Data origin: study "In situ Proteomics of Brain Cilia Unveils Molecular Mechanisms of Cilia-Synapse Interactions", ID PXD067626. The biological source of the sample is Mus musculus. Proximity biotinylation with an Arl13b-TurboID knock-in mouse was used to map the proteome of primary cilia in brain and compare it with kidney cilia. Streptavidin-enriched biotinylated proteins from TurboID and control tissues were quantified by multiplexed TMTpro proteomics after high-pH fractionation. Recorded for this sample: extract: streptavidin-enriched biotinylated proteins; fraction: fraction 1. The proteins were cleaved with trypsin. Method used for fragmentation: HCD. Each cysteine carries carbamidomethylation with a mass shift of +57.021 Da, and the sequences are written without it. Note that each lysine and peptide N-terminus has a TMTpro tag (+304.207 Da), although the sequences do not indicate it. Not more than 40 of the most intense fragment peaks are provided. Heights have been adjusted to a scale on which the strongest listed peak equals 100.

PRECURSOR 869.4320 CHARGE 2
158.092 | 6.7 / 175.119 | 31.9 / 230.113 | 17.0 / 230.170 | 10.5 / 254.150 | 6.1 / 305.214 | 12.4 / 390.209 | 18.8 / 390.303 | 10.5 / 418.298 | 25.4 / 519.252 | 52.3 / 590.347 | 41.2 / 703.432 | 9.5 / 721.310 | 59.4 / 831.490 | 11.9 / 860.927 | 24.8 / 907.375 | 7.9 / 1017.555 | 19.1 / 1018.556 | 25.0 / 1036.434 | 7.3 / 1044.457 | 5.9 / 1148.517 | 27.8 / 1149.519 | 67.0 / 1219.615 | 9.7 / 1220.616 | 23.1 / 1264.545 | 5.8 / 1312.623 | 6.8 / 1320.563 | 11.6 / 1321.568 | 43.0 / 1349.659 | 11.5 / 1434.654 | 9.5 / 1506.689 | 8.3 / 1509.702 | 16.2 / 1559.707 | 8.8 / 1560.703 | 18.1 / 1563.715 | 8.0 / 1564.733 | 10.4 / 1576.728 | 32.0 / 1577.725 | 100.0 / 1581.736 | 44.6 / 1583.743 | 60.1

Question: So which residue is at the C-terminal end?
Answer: Arginine, symbol R.

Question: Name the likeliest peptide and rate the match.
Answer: LGDLQADSDESQR (99%)

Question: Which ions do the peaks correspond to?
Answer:
  158.092 y1-NH3
  175.119 y1
  305.214 tag ion
  390.209 y3
  390.303 a1
  418.298 b1
  519.252 y4
  590.347 b3
  703.432 b4
  721.310 y6
  831.490 b5
  907.375 y8
  1017.555 b7
  1148.517 y10
  1219.615 b9
  1320.563 y12